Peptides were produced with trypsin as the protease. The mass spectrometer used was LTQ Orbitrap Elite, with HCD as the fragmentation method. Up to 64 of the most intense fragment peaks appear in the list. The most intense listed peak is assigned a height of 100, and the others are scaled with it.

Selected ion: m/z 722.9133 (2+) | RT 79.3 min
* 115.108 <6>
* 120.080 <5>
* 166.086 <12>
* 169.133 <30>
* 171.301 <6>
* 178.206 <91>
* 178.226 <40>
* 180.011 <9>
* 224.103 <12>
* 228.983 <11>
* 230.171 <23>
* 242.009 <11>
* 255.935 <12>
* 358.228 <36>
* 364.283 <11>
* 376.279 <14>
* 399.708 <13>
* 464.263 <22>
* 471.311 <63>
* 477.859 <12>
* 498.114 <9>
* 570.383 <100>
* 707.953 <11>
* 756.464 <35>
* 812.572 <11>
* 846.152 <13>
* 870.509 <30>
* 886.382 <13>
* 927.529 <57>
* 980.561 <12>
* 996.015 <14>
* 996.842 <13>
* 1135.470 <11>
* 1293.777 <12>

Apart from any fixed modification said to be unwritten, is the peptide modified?
Yes, this peptide has a TMT 6/10/11-plex tag on the N-terminus.

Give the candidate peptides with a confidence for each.
(+229.16)-QIVWNGPVGVF
Chance of being right: 0.99

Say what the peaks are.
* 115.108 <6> none
* 120.080 <5> immonium F
* 166.086 <12> y1
* 169.133 <30> none
* 171.301 <6> none
* 178.206 <91> none
* 178.226 <40> none
* 180.011 <9> none
* 224.103 <12> none
* 228.983 <11> none
* 230.171 <23> cleaved tag
* 242.009 <11> none
* 255.935 <12> none
* 358.228 <36> b1
* 364.283 <11> none
* 376.279 <14> none
* 399.708 <13> none
* 464.263 <22> none
* 471.311 <63> b2
* 477.859 <12> none
* 498.114 <9> none
* 570.383 <100> b3
* 707.953 <11> none
* 756.464 <35> b4
* 812.572 <11> none
* 846.152 <13> none
* 870.509 <30> b5
* 886.382 <13> none
* 927.529 <57> b6
* 980.561 <12> none
* 996.015 <14> none
* 996.842 <13> none
* 1135.470 <11> none
* 1293.777 <12> none

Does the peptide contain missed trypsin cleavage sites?
Zero missed sites.

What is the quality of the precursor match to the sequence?
Theory gives m/z 722.9111; the error is then +3.0 ppm.